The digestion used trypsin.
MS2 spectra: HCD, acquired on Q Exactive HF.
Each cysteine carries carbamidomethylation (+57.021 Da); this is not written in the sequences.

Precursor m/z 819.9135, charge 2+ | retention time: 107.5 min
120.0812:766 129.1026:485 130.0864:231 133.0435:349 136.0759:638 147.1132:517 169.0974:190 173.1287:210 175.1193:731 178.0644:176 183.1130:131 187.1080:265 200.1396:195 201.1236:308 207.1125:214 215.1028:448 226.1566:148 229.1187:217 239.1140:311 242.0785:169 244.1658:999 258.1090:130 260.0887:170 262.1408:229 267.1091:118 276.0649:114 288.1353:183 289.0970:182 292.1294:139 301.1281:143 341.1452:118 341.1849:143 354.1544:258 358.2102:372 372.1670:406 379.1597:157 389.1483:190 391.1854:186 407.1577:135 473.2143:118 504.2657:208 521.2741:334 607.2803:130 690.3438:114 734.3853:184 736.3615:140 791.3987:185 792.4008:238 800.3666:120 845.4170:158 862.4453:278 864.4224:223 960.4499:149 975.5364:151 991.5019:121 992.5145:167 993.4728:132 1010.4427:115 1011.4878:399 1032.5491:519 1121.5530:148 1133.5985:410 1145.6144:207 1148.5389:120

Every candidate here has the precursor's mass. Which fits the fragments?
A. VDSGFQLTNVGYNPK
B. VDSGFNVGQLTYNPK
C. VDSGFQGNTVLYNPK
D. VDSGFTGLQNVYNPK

The answer is VDSGFTGLQNVYNPK, option D.

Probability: 99%
Annotation: F immonium = 120.0812; y1-H2O = 129.1026; y1-NH3 = 130.0864; Y immonium = 136.0759; y1 = 147.1132; a2 = 187.1080; b2 = 215.1028; y2-H2O = 226.1566; DSG-H2O internal = 242.0785; y2 = 244.1658; DSG internal = 260.0887; SGF internal = 292.1294; b4-H2O = 341.1452; y3-NH3 = 341.1849; y3 = 358.2102; DSGF internal = 407.1577; y4 = 521.2741; b6 = 607.2803; y6 = 734.3853; y7-NH3 = 845.4170; y7 = 862.4453; y8 = 975.5364; y9 = 1032.5491; y10 = 1133.5985